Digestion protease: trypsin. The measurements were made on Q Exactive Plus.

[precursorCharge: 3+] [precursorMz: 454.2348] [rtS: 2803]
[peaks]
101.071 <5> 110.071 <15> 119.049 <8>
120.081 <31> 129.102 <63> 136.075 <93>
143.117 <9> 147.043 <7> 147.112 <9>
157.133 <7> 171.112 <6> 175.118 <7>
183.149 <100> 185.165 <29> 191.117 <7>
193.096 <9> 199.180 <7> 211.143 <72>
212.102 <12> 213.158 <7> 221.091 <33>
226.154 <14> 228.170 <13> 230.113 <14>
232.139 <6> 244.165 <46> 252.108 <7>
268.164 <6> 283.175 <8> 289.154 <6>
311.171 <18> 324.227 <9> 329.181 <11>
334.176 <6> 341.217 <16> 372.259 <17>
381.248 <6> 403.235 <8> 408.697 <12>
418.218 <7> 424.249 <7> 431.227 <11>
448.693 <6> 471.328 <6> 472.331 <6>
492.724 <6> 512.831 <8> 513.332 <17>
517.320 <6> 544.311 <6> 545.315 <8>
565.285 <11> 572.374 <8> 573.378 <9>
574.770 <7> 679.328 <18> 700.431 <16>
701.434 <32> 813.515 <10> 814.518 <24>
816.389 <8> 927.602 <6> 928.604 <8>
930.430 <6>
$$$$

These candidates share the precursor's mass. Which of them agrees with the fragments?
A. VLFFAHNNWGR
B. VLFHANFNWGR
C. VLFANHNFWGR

Best fit: C

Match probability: 99%
Ion assignments: {"y1": 175.118, "y2": 232.139, "y3": 418.218, "y4": 565.285, "y5": 679.328, "y6": 816.389, "y6 2+": 408.697, "y7": 930.430, "y9 2+": 574.770, "b2": 213.158, "y8-NH3 2+": 492.724, "a2": 185.165, "Imm-H": 110.071, "Imm-F": 120.081}
Further peaks fit a co-eluting peptide: YGIPLLGATVKPK, charge 3, m/z 452.95; its peaks: y1 147.112, b2 221.091, y2 244.165, b3 334.176, y3 372.259, b4 431.227, y4 471.328, b5 544.311, y5 572.374, y7 700.431, y8 813.515